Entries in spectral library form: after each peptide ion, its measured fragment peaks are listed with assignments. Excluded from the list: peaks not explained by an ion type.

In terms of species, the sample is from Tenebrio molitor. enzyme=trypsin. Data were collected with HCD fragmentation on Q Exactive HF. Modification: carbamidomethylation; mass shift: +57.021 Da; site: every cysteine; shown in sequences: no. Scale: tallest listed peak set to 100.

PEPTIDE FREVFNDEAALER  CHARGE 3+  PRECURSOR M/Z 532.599
120.081 : 100 "imm(F)"
175.120 : 42 "y1"
304.160 : 9 "y2"
417.246 : 18 "y3"
488.281 : 27 "y4"
559.321 : 35 "y5"
679.349 : 10 "b5"
688.367 : 9 "y6"
793.409 : 10 "b6"
908.423 : 15 "b7"
Assignment confidence: 99%

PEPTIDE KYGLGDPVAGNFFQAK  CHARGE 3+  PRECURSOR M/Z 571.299
120.081 : 36 "imm(F)"
129.102 : 40 "y1-H2O"
130.087 : 13 "y1-NH3"
136.076 : 29 "imm(Y)"
147.113 : 22 "y1"
218.150 : 14 "y2"
243.108 : 9 "internal AGN"
319.139 : 8 "internal GNF"
328.197 : 11 "y3-H2O"
329.182 : 12 "y3-NH3"
346.209 : 14 "y3"
366.189 : 13 "b7 2+"
493.279 : 27 "y4"
519.297 : 11 "b5"
616.307 : 25 "b6-H2O"
634.319 : 100 "b6"
640.349 : 13 "y5"
731.371 : 25 "b7"
754.386 : 10 "y6"
794.389 : 12 "y7-NH3"
811.411 : 37 "y7"
830.446 : 24 "b8"
882.445 : 56 "y8"
Assignment confidence: 99%

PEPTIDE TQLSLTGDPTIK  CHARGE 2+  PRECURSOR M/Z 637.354
129.102 : 85 "y1-H2O"
130.086 : 27 "y1-NH3"
147.113 : 44 "y1"
202.118 : 7 "a2"
212.103 : 10 "b2-H2O"
230.113 : 100 "b2"
260.196 : 13 "y2"
325.187 : 7 "b3-H2O"
343.197 : 12 "b3"
412.219 : 7 "b4-H2O"
440.286 : 10 "y4-H2O"
458.297 : 77 "y4"
630.349 : 12 "y6"
731.395 : 27 "y7"
844.476 : 13 "y8"
931.510 : 39 "y9"
1044.597 : 36 "y10"
Assignment confidence: 99%